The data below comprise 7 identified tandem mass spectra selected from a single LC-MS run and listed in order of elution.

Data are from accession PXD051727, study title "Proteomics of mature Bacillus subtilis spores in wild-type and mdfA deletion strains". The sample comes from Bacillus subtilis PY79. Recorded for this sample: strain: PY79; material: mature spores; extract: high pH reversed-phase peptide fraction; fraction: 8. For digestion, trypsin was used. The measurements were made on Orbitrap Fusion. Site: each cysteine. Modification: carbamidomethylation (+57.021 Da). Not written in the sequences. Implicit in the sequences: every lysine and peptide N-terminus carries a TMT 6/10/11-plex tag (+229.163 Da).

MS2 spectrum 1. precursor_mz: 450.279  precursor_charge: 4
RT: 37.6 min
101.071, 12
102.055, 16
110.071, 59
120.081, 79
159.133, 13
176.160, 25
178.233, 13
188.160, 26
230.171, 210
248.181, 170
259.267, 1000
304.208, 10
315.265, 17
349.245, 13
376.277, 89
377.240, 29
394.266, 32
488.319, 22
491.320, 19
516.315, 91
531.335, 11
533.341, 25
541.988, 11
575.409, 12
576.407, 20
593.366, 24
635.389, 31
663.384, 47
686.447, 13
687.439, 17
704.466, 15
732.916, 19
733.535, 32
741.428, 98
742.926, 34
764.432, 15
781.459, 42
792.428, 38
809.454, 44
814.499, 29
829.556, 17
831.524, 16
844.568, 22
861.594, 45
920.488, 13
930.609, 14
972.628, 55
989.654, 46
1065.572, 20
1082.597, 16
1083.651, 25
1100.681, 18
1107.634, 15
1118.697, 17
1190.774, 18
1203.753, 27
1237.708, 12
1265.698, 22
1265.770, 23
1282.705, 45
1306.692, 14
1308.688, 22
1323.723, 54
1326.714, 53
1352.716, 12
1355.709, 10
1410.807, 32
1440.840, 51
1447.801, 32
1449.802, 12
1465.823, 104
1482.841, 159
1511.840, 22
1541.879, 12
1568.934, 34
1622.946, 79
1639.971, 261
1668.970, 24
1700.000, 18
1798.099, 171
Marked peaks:
intact tag	230.171
parent	1798.099
b2-NH3	516.315
y1	376.277
F immonium	120.081
y4-NH3	972.628
b3-NH3	663.384
y4	989.654
y3	861.594
b4	809.454
a4	781.459
b4-NH3	792.428
y2	733.535
b1	377.240
b2	533.341
y6	1265.770
y3-NH3	844.568
b6	1065.572
y5-H2O	1100.681
y5	1118.697
E immonium	102.055
b5-NH3	920.488
a1	349.245
Q immonium	101.071
Potential peptides: {"FRFEQQKK": "99%"}
Chemical formula: C75[13C]12H139N18[15N]3O19
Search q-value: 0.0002
Order not shown by the fragments: none

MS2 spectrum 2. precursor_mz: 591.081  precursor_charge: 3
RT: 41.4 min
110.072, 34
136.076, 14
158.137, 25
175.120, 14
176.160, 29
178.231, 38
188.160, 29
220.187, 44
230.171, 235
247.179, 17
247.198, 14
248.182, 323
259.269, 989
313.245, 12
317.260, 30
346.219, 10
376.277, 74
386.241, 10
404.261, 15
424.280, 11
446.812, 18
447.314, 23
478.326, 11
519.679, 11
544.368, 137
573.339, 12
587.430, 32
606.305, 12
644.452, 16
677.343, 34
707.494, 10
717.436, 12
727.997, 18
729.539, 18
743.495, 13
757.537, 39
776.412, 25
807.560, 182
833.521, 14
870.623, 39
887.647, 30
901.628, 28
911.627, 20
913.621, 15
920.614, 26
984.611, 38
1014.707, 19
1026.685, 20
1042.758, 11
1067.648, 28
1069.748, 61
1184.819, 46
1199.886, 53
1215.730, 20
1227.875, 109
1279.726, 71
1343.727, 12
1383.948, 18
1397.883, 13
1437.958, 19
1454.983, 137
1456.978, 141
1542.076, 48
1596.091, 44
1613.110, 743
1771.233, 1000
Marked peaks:
parent	1771.233
intact tag	230.171
y3	544.368
b5	1227.875
y1	376.277
a5	1199.886
y7	1184.819
b4	870.623
b3	757.537
b1	587.430
y4	901.628
y2	447.314
y5	1014.707
a3	729.539
b2	644.452
Potential peptides: {"KGLLKPAK": "90%"}
Chemical formula: C72[13C]16H155N15[15N]4O17
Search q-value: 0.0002
Order not shown by the fragments: none

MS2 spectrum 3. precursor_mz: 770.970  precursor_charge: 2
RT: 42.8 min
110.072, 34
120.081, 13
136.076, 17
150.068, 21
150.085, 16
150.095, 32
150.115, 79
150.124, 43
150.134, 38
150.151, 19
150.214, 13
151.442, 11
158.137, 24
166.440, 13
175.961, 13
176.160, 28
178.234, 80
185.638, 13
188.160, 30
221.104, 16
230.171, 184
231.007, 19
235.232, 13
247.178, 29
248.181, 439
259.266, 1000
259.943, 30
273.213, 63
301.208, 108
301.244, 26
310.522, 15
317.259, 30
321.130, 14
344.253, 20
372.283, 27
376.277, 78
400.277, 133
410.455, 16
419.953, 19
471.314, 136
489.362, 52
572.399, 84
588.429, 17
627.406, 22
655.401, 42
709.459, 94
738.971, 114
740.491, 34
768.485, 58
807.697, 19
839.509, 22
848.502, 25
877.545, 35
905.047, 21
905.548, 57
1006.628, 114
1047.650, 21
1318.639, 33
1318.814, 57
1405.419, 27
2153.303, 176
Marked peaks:
intact tag	230.171
b3	471.314
b2	400.277
parent-CH4SO++	738.971
y7-CH4SO	1006.628
b1	301.208
y4-CH4SO	709.459
y3-CH4SO	572.399
y1	376.277
a1	273.213
b6	768.485
b7	905.548
y2	489.362
b5	655.401
a7	877.545
H immonium	110.072
a6	740.491
a2	372.283
a5	627.406
Potential peptides: {"AVAPSIHM[+15.9949]IK": "99%"}
Chemical formula: C64[13C]8H123N15[15N]2O17S
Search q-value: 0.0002
Order not shown by the fragments: P4-S5

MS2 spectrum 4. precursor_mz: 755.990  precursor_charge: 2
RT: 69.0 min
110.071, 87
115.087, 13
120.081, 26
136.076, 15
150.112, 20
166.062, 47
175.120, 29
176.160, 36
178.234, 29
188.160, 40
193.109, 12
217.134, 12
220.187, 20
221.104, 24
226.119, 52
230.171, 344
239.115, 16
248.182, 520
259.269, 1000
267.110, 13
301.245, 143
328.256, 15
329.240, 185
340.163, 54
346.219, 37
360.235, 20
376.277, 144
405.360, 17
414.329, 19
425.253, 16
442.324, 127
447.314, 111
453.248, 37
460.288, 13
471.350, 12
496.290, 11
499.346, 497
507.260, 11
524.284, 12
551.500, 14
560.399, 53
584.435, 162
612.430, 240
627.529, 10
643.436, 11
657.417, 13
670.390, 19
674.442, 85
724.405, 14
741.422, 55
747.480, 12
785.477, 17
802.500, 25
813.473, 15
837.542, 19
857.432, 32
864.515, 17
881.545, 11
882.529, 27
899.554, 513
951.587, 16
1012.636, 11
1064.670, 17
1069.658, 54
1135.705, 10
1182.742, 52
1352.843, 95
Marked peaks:
y6	899.554
b3	499.346
intact tag	230.171
b4	612.430
b1	329.240
a4	584.435
y1	376.277
a1	301.245
b2	442.324
y2	447.314
y4	674.442
int PQN	340.163
y8	1069.658
y3	560.399
y9	1182.742
int PQ	226.119
int IPQN	453.248
y6-NH3	882.529
y5	802.500
a2	414.329
b6	837.542
y5-NH3	785.477
b8	1064.670
b7	951.587
y4-NH3	657.417
int PQNLA	524.284
parent-NH3++	747.480
a3	471.350
y7	1012.636
b9	1135.705
Potential peptides: {"VLGIPQNLAK": "99%"}
Chemical formula: C64[13C]8H125N15[15N]2O17
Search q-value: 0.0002
Order not shown by the fragments: none

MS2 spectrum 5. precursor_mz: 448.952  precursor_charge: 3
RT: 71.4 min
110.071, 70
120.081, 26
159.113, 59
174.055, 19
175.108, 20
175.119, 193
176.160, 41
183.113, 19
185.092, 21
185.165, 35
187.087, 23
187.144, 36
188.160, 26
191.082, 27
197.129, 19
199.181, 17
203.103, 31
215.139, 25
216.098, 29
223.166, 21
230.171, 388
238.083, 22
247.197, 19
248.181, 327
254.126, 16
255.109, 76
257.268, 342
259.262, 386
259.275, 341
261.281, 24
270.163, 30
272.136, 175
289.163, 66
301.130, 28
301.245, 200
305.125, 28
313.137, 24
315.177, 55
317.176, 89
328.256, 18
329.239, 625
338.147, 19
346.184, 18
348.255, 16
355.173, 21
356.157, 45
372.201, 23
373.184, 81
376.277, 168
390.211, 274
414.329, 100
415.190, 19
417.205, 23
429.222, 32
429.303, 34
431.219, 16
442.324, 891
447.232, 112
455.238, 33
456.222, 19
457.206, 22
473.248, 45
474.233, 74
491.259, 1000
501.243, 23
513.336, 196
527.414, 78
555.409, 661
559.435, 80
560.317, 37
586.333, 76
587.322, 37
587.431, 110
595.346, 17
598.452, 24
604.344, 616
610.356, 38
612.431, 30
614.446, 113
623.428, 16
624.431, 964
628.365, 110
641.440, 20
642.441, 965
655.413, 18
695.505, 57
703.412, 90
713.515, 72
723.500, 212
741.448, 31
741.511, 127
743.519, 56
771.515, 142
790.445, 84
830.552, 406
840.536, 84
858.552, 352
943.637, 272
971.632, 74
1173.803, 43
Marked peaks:
y4	491.259
b4	642.441
b4-H2O	624.431
b2	442.324
b3	555.409
b1	329.239
y5	604.344
intact tag	230.171
y3	390.211
b5-H2O	723.500
a1	301.245
y1	175.119
y2-NH3	272.136
b5	741.511
a4	614.446
a2	414.329
y6	703.412
y7	790.445
y3-NH3	373.184
a3	527.414
y5-H2O	586.333
y4-NH3	474.233
a5	713.515
y2	289.163
y4-H2O	473.248
y5-NH3	587.322
int IT-CO	187.144
int TT	203.103
int TN	216.098
int IT	215.139
y3-H2O	372.201
int TT-H2O	185.092
int TT-CO	175.108
int IT-H2O	197.129
Potential peptides: {"VILSVITTNR": "99%"}
Chemical formula: C57[13C]4H110N15[15N]O17
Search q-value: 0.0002
Order not shown by the fragments: none

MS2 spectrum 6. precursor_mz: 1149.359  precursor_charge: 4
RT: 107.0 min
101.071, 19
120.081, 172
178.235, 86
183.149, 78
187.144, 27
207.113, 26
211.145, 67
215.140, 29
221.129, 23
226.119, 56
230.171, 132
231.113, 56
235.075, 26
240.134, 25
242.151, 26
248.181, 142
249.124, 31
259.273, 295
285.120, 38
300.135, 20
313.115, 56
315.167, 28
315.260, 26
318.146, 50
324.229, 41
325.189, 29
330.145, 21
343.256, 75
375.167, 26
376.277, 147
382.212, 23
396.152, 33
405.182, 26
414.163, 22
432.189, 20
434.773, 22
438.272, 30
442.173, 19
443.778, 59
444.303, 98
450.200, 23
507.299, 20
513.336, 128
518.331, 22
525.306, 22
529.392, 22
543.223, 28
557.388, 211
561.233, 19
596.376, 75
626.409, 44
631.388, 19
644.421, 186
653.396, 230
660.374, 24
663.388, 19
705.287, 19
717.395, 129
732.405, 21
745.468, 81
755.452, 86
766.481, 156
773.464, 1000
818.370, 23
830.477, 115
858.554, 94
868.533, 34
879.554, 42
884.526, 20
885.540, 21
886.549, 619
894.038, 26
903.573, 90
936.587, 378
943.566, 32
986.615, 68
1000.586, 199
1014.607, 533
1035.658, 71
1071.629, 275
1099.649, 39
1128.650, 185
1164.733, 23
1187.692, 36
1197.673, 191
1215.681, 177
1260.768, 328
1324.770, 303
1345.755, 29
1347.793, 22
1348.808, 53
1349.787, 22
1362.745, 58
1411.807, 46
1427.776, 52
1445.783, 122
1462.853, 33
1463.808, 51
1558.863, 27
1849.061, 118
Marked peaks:
b5	773.464
b6	886.549
b7	1014.607
y7-CH4SO	936.587
y10-CH4SO	1260.768
y10	1324.770
b8	1071.629
y4-CH4SO	653.396
b3	557.388
y7	1000.586
b10-H2O	1197.673
b4	644.421
b9	1128.650
b10	1215.681
F immonium	120.081
y5-CH4SO	766.481
y1	376.277
intact tag	230.171
y4	717.395
y2	513.336
b12-H2O	1445.783
y15	1849.061
y5	830.477
b2	444.303
a6	858.554
b5-H2O	755.452
a5	745.468
int PI-CO	183.149
b1	343.256
y3-CH4SO	596.376
y8-CH4SO	1035.658
a7	986.615
int PI	211.145
b11	1362.745
int PQ	226.119
int FT-H2O	231.113
b12	1463.808
y11	1411.807
b4-H2O	626.409
int PIL	324.229
y8	1099.649
a10	1187.692
b6-H2O	868.533
y6	943.566
int FT	249.124
int PILN	438.272
int TL	215.140
int PQV	325.189
int LNS	315.167
int TL-CO	187.144
b13-H2O	1558.863
int M[+15.9949]S	235.075
int GSLM[+15.9949]	405.182
int LQ	242.151
a1	315.260
y3	660.374
int FT-CO	221.129
int PQVG	382.212
int PILNS	525.306
a3	529.392
y11-CH4SO	1347.793
int QGGS	330.145
Q immonium	101.071
Potential peptides: {"LTLSELQGGSFTITNGGTFGSLM[+15.9949]STPILNSPQVGILGM[+15.9949]HK": "99%"}
Chemical formula: C197[13C]8H335N49[15N]2O63S2
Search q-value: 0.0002
Order not shown by the fragments: I13-T25, P26-N29, P31-Q32

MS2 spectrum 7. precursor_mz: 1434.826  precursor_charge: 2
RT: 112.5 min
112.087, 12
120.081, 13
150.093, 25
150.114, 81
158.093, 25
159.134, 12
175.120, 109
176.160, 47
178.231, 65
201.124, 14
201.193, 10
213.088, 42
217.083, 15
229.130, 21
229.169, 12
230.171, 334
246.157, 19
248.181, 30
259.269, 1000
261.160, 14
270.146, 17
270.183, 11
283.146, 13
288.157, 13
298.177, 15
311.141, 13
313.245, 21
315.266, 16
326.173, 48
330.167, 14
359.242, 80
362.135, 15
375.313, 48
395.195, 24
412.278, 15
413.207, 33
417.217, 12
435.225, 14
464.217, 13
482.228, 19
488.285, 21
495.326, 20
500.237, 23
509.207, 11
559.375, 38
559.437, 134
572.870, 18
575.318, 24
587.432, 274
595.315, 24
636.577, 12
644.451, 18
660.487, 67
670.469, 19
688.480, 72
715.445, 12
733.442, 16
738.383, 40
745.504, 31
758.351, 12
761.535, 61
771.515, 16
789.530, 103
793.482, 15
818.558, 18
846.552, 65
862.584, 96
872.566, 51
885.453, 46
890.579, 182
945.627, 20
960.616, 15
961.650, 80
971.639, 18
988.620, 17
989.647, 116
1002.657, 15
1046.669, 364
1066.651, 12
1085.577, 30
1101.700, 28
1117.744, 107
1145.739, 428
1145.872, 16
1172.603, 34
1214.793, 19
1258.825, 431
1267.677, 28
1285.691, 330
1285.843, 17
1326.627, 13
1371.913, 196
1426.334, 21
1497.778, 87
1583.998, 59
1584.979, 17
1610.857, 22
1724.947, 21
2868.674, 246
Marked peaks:
b8	1258.825
b7	1145.739
b6	1046.669
intact tag	230.171
y11	1285.691
b1	587.432
parent	2868.674
b9	1371.913
b4	890.579
a1	559.437
b5	989.647
y1	175.120
a7	1117.744
b3	789.530
a4	862.584
y13	1497.778
a5	961.650
y3	359.242
b2	688.480
a2	660.487
a3	761.535
b11	1583.998
b4-H2O	872.566
int IPD	326.173
y7	885.453
int PD	213.088
y6	738.383
y10	1172.603
int PDIS	413.207
y9	1085.577
y11-H2O	1267.677
y1-NH3	158.093
y5	575.318
int PDISS	500.237
y14	1610.857
y2-NH3	229.130
parent-NH3++	1426.334
y4	488.285
y2	246.157
b2-H2O	670.469
b5-H2O	971.639
int ISS-H2O	270.146
b3-H2O	771.515
int SE	217.083
int SEL	330.167
int IF	261.160
int SSIF	435.225
int TV	201.124
F immonium	120.081
int ISS	288.157
int FY-CO	283.146
int FY	311.141
R-NH3 immonium	112.087
int GVI	270.183
Potential peptides: {"KTTTVGVIIPDISSIFYSELAR": "99%"}
Chemical formula: C126[13C]8H220N28[15N]2O38
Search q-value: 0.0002
Order not shown by the fragments: P10-D11, S14-I15